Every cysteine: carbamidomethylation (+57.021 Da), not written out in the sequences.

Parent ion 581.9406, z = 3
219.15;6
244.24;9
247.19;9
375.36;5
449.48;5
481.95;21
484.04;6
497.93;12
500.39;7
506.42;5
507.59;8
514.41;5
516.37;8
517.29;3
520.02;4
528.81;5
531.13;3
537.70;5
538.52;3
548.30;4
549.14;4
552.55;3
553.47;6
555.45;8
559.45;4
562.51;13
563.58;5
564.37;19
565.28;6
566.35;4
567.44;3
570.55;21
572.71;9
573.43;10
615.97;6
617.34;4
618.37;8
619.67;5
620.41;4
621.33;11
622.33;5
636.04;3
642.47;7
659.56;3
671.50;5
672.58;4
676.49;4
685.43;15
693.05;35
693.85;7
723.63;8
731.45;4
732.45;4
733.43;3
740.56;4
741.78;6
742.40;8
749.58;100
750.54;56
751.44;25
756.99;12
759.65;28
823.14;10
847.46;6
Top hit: RVFITDDFEDMMPK
Certainty: 99%
Formula: C77H118N18O24S2
Calculated mass: 1742.8008 Da
Mass error: -0.5 ppm
Measured neutral mass: 1742.800 Da
Order taken from the database: R1-F3, F8-E9, P13-K14
Fragment ions:
| m/z | ion |
|---|---|
| 244.24 | y2 |
| 497.93 | b8^2 or y8-H2O^2 |
| 506.42 | y4 |
| 516.37 | b4 |
| 517.29 | b4+i |
| 555.45 | y9-H2O^2 |
| 562.51 | b9^2 |
| 564.37 | y9^2 |
| 617.34 | b5 |
| 621.33 | y5 |
| 622.33 | y5+i |
| 671.50 | y11^2 |
| 685.43 | b11^2 |
| 847.46 | b7 |

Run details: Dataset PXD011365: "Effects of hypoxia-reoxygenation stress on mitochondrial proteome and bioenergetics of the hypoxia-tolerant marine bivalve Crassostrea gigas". The sample derives from Magallana gigas. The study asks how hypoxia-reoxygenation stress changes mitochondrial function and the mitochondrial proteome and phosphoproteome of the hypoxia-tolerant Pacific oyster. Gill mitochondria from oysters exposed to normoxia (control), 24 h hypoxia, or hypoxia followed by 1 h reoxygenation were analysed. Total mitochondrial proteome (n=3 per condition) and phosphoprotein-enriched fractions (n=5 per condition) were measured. Conditions of this sample: material: gill mitochondria; extract: phosphoprotein-enriched mitochondrial proteins. The digest was prepared with trypsin. Fragmentation was carried out by CID. MS2 resolution: low (0.5 m/z tolerance).